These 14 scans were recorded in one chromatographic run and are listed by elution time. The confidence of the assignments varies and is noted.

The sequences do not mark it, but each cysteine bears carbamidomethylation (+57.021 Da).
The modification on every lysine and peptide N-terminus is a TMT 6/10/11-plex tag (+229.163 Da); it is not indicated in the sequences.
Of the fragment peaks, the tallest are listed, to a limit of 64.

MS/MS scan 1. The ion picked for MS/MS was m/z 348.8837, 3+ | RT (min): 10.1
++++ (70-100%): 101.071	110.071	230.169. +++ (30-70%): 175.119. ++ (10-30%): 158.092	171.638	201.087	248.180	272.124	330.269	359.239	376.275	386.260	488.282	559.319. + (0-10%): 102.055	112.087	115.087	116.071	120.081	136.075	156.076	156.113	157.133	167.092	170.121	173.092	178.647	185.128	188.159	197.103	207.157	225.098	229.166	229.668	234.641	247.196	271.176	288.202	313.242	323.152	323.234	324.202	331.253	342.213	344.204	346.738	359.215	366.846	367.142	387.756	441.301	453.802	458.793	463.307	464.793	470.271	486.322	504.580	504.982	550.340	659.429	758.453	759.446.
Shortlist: unidentified
Measured neutral mass: 1043.629 Da

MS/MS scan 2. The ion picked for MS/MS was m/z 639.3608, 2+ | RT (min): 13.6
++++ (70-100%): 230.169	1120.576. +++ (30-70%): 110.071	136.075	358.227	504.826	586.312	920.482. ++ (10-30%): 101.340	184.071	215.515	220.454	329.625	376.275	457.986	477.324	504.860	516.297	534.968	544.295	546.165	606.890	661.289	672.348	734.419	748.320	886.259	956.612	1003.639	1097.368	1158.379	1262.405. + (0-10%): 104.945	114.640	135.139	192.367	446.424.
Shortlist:
* QGEQETK	0.80
* other	0.20
Measured neutral mass: 1276.707 Da
Interpreted peaks:
m/z 230.169: whole tag
m/z 358.227: b1
m/z 376.275: y1
m/z 477.324: y2
m/z 516.297: a3
m/z 544.295: b3
m/z 672.348: b4
m/z 734.419: y4
m/z 920.482: y6

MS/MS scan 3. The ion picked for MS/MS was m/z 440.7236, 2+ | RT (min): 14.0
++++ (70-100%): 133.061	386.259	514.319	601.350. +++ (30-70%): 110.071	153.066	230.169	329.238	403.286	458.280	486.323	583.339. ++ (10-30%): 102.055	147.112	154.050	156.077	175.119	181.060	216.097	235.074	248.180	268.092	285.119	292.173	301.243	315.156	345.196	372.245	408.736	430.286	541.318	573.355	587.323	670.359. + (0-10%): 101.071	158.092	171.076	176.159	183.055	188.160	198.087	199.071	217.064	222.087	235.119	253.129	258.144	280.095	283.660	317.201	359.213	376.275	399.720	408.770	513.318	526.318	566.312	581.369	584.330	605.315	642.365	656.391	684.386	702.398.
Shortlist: no peptide assigned
Measured neutral mass: 879.433 Da

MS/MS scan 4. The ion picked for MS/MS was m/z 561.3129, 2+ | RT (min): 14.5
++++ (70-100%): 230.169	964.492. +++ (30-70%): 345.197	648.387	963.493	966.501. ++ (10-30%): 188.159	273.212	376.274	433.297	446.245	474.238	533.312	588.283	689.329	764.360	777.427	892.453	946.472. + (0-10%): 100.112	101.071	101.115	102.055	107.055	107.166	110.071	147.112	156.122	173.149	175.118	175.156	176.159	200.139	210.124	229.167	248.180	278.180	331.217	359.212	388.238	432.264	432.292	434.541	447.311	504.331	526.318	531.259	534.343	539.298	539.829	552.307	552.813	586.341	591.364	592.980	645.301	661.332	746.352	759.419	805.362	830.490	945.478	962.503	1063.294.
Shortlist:
* DEGGTGK	0.99
Chemical formula: C41[13C]8H82N10[15N]2O17
Matched intensity: 47%
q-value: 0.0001
Measured neutral mass: 1120.611 Da
Order not shown by the fragments: none
Interpreted peaks:
m/z 102.055: immonium E
m/z 230.169: whole tag
m/z 345.197: b1
m/z 376.274: y1
m/z 433.297: y2
m/z 446.245: a2
m/z 474.238: b2
m/z 531.259: b3
m/z 534.343: y3
m/z 552.307: precursor-H2O++
m/z 552.813: precursor-H2O++ isotope
m/z 588.283: b4
m/z 591.364: y4
m/z 648.387: y5
m/z 661.332: a5
m/z 689.329: b5
m/z 746.352: b6
m/z 759.419: y6-H2O
m/z 777.427: y6

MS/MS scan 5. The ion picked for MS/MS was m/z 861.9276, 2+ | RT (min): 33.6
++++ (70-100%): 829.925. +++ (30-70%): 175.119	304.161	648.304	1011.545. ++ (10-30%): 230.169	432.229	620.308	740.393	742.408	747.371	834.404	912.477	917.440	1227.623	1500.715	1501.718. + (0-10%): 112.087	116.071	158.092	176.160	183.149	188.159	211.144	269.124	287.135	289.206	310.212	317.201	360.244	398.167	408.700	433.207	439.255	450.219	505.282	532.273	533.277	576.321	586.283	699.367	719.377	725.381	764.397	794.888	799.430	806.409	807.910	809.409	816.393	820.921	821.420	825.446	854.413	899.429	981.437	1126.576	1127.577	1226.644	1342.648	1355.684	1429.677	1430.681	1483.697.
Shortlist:
* SDTDVSM(ox)PLVEER	0.99
Chemical formula: C68[13C]4H120N17[15N]O28S
Matched intensity: 75%
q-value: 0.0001
Measured neutral mass: 1721.841 Da
Order not shown by the fragments: P8-L9
Interpreted peaks:
m/z 112.087: immonium R-NH3
m/z 158.092: y1-NH3
m/z 175.119: y1
m/z 230.169: whole tag
m/z 287.135: y2-NH3
m/z 289.206: a1
m/z 304.161: y2
m/z 310.212: internal PLV
m/z 317.201: b1
m/z 432.229: b2
m/z 433.207: y3
m/z 439.255: internal PLVE
m/z 505.282: a3
m/z 532.273: y4
m/z 533.277: b3
m/z 620.308: a4
m/z 648.304: b4
m/z 719.377: a5
m/z 725.381: y6-NH3
m/z 742.408: y6
m/z 747.371: b5
m/z 806.409: a6
m/z 816.393: b6-H2O
m/z 825.446: y7-CH4SO
m/z 829.925: precursor-CH4SO++
m/z 834.404: b6
m/z 912.477: y8-CH4SO
m/z 917.440: b7-CH4SO
m/z 981.437: b7
m/z 1011.545: y9-CH4SO
m/z 1126.576: y10-CH4SO
m/z 1127.577: b9-CH4SO
m/z 1226.644: b10-CH4SO
m/z 1227.623: y11-CH4SO
m/z 1342.648: y12-CH4SO
m/z 1355.684: b11-CH4SO

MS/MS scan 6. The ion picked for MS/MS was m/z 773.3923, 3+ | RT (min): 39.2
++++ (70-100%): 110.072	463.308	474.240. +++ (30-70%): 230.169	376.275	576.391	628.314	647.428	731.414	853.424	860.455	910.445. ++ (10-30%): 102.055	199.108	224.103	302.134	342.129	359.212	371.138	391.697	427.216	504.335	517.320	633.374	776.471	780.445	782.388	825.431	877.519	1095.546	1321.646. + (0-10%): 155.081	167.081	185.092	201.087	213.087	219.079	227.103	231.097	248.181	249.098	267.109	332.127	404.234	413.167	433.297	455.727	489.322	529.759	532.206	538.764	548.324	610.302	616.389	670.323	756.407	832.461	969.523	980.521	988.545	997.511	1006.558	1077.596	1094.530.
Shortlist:
* EDPGPGAGPSM(ox)AETEALSK	0.99
Chemical formula: C92[13C]8H162N22[15N]2O36S
Matched intensity: 62%
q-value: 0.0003
Measured neutral mass: 2317.155 Da
Order not shown by the fragments: P3-G4, P5-G6, P9-S10
Interpreted peaks:
m/z 102.055: immonium E
m/z 155.081: internal PG
m/z 167.081: internal PS-H2O
m/z 185.092: internal PS
m/z 201.087: internal AE
m/z 213.087: internal DP
m/z 219.079: internal M(ox)A
m/z 230.169: whole tag
m/z 231.097: internal ET
m/z 302.134: internal AET
m/z 332.127: internal PSM(ox)
m/z 359.212: b1
m/z 376.275: y1
m/z 463.308: y2
m/z 474.240: b2
m/z 532.206: internal PSM(ox)AE
m/z 576.391: y3
m/z 610.302: b4-H2O
m/z 628.314: b4
m/z 647.428: y4
m/z 776.471: y5
m/z 782.388: b6
m/z 825.431: a7
m/z 853.424: b7
m/z 877.519: y6
m/z 910.445: b8
m/z 988.545: y7-H2O
m/z 1006.558: y7
m/z 1077.596: y8
m/z 1094.530: b10

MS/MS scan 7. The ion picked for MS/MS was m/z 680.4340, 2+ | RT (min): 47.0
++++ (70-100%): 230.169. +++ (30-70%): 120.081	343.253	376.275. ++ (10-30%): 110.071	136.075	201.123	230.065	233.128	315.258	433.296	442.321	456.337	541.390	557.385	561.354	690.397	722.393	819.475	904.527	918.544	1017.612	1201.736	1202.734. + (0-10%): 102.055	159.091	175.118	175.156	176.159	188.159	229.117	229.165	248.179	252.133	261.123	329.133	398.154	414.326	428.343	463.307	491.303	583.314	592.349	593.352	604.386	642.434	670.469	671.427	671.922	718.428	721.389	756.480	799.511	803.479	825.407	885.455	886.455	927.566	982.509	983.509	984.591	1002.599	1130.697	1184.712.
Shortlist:
* LITLEQGK	0.95
Chemical formula: C56[13C]8H112N12[15N]2O17
Matched intensity: 49%
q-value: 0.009
Measured neutral mass: 1358.853 Da
Order not shown by the fragments: none
Interpreted peaks:
m/z 102.055: immonium E
m/z 230.169: whole tag
m/z 315.258: a1
m/z 343.253: b1
m/z 376.275: y1
m/z 428.343: a2
m/z 433.296: y2
m/z 456.337: b2
m/z 557.385: b3
m/z 561.354: y3
m/z 670.469: b4
m/z 671.427: precursor-H2O++
m/z 671.922: precursor-NH3++
m/z 690.397: y4
m/z 799.511: b5
m/z 803.479: y5
m/z 904.527: y6
m/z 927.566: b6
m/z 984.591: b7
m/z 1017.612: y7

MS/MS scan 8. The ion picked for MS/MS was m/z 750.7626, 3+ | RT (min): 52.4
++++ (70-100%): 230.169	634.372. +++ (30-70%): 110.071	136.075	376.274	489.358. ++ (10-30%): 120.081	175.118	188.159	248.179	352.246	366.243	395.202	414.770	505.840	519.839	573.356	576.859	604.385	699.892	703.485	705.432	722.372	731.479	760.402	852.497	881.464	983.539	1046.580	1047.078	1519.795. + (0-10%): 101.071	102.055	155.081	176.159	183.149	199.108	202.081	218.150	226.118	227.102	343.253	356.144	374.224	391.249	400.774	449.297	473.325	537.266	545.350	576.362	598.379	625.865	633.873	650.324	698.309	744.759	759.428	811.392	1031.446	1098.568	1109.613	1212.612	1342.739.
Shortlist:
* SGKPPINDMFTDLK	0.99
Chemical formula: C93[13C]12H171N20[15N]3O28S
Matched intensity: 57%
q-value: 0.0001
Measured neutral mass: 2249.266 Da
Order not shown by the fragments: S1-G2, P5-I6
Interpreted peaks:
m/z 120.081: immonium F
m/z 230.169: whole tag
m/z 366.243: b3++
m/z 374.224: b2
m/z 376.274: y1
m/z 414.770: b4++
m/z 489.358: y2
m/z 519.839: b6++
m/z 537.266: internal PPIND
m/z 576.859: b7++
m/z 604.385: y3
m/z 625.865: b8-NH3++
m/z 634.372: b8++
m/z 699.892: b9++
m/z 703.485: a3
m/z 705.432: y4
m/z 731.479: b3
m/z 744.759: precursor-H2O+++
m/z 760.402: y11++
m/z 852.497: y5
m/z 881.464: b12++
m/z 983.539: y6
m/z 1098.568: y7
m/z 1212.612: y8
m/z 1519.795: y11

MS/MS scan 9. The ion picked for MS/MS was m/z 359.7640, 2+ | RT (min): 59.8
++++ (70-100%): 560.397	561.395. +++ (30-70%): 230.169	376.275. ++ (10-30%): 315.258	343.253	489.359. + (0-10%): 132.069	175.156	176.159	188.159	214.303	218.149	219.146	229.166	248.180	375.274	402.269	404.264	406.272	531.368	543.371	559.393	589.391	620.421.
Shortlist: no confident match
Measured neutral mass: 717.513 Da

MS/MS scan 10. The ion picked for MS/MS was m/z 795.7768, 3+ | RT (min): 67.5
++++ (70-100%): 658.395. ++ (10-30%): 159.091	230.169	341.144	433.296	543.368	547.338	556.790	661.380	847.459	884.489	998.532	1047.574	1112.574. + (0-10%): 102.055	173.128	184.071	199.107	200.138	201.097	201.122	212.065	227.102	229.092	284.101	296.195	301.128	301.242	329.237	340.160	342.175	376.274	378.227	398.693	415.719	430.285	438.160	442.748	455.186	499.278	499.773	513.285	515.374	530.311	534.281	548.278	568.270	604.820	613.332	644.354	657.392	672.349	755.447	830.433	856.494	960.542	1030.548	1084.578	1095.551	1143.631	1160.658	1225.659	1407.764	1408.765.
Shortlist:
* VTIDPENNLISIWNNGK	0.99
Chemical formula: C101[13C]8H175N25[15N]2O32
Matched intensity: 82%
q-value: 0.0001
Measured neutral mass: 2384.309 Da
Order not shown by the fragments: none
Interpreted peaks:
m/z 102.055: immonium E
m/z 159.091: immonium W
m/z 173.128: internal IS-CO
m/z 199.107: internal PE-CO
m/z 201.097: internal NN-CO
m/z 201.122: internal IS
m/z 227.102: internal PE
m/z 229.092: internal NN
m/z 230.169: whole tag
m/z 301.128: internal WN
m/z 301.242: a1
m/z 329.237: b1
m/z 341.144: internal PEN
m/z 342.175: internal NNL
m/z 376.274: y1
m/z 415.719: y5-NH3++
m/z 430.285: b2
m/z 433.296: y2
m/z 455.186: internal PENN
m/z 515.374: a3
m/z 530.311: y3-NH3
m/z 543.368: b3
m/z 547.338: y3
m/z 568.270: internal PENNL
m/z 644.354: y4-NH3
m/z 658.395: b4
m/z 661.380: y4
m/z 755.447: b5
m/z 830.433: y5-NH3
m/z 847.459: y5
m/z 856.494: a6
m/z 884.489: b6
m/z 960.542: y6
m/z 998.532: b7
m/z 1030.548: y7-NH3
m/z 1047.574: y7
m/z 1084.578: a8
m/z 1095.551: b8-NH3
m/z 1112.574: b8
m/z 1143.631: y8-NH3
m/z 1160.658: y8
m/z 1225.659: b9
m/z 1407.764: b11-H2O
m/z 1408.765: b11-H2O isotope

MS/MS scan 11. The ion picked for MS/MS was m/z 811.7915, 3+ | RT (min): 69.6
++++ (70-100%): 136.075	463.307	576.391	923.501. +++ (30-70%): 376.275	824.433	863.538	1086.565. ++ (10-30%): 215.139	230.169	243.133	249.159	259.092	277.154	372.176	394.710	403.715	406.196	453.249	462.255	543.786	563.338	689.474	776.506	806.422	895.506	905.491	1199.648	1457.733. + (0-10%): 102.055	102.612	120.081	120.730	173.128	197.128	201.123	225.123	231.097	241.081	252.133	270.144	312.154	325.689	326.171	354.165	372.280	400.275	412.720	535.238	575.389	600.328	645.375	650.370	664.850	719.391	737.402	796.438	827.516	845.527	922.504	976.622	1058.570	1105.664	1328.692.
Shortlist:
* GIYSSSVYLEEISSIISK	0.99
Chemical formula: C105[13C]8H183N21[15N]2O35
Matched intensity: 86%
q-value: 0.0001
Measured neutral mass: 2432.353 Da
Order not shown by the fragments: G1-I2
Interpreted peaks:
m/z 102.055: immonium E
m/z 136.075: immonium Y
m/z 173.128: internal IS-CO
m/z 201.123: internal IS
m/z 215.139: internal LE-CO
m/z 225.123: internal LE-H2O
m/z 230.169: whole tag
m/z 231.097: internal EE-CO
m/z 241.081: internal EE-H2O
m/z 243.133: internal LE
m/z 249.159: internal IY-CO
m/z 259.092: internal EE
m/z 277.154: internal IY
m/z 354.165: internal LEE-H2O
m/z 372.176: internal LEE
m/z 372.280: a2
m/z 376.275: y1
m/z 400.275: b2
m/z 406.196: internal YLE
m/z 463.307: y2
m/z 535.238: internal YLEE
m/z 563.338: b3
m/z 576.391: y3
m/z 650.370: b4
m/z 689.474: y4
m/z 719.391: b5-H2O
m/z 737.402: b5
m/z 776.506: y5
m/z 796.438: a6
m/z 806.422: b6-H2O
m/z 824.433: b6
m/z 845.527: y6-H2O
m/z 863.538: y6
m/z 895.506: a7
m/z 905.491: b7-H2O
m/z 923.501: b7
m/z 976.622: y7
m/z 1058.570: a8
m/z 1086.565: b8
m/z 1105.664: y8
m/z 1199.648: b9
m/z 1328.692: b10
m/z 1457.733: b11

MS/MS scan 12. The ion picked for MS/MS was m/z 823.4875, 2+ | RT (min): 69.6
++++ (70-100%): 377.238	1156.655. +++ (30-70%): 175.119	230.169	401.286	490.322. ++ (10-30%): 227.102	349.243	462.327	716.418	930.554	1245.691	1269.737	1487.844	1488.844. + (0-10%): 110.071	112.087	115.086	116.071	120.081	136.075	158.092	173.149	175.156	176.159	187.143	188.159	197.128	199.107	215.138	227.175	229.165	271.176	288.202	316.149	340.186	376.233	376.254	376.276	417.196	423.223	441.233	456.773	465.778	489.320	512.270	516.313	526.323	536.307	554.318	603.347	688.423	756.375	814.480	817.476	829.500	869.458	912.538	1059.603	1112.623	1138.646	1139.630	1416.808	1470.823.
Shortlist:
* FIPEITISDILR	0.99
Chemical formula: C74[13C]4H129N16[15N]O21
Matched intensity: 82%
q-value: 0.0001
Measured neutral mass: 1644.960 Da
Order not shown by the fragments: none
Interpreted peaks:
m/z 112.087: immonium R-NH3
m/z 120.081: immonium F
m/z 158.092: y1-NH3
m/z 175.119: y1
m/z 187.143: internal IT-CO
m/z 197.128: internal IT-H2O
m/z 199.107: internal PE-CO
m/z 215.138: internal IT
m/z 227.102: internal PE
m/z 227.175: internal IL
m/z 230.169: whole tag
m/z 271.176: y2-NH3
m/z 288.202: y2
m/z 316.149: internal ISD
m/z 340.186: internal IPE
m/z 349.243: a1
m/z 377.238: b1
m/z 401.286: y3
m/z 417.196: internal TISD
m/z 441.233: internal PEIT
m/z 462.327: a2
m/z 490.322: b2
m/z 516.313: y4
m/z 554.318: internal PEITI
m/z 603.347: y5
m/z 688.423: a4
m/z 716.418: b4
m/z 814.480: precursor-H2O++
m/z 817.476: y7
m/z 829.500: b5
m/z 912.538: b6-H2O
m/z 930.554: b6
m/z 1059.603: y9
m/z 1138.646: y10-H2O
m/z 1139.630: y10-NH3
m/z 1156.655: y10
m/z 1245.691: b9
m/z 1269.737: y11

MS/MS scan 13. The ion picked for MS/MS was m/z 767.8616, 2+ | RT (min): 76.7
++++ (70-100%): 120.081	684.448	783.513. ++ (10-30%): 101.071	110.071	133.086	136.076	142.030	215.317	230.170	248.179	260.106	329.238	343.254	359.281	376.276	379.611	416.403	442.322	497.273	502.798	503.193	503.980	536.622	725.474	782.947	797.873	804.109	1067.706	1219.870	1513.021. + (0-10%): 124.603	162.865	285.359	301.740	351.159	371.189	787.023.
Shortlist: none found
Measured neutral mass: 1533.709 Da

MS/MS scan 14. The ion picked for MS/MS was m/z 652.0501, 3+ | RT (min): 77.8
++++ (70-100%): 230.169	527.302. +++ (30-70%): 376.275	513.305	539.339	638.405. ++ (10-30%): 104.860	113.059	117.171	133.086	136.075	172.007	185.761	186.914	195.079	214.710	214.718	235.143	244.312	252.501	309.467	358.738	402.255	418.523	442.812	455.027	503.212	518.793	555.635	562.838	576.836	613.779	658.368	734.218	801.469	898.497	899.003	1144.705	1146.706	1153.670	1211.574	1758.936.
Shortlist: none found
Measured neutral mass: 1953.128 Da

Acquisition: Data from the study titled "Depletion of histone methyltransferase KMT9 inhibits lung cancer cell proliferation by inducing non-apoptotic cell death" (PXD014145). The sample was sourced from Homo sapiens. The sample: strain: A549; material: cells; time: 3 days after transfection; medium: DMEM with 10% fetal calf serum; mixed conditions: siControl and siKMT9alpha knock-down, 4 replicates each. The peptides result from digestion with trypsin. The measurements used Q Exactive as the mass spectrometer and HCD for fragmentation.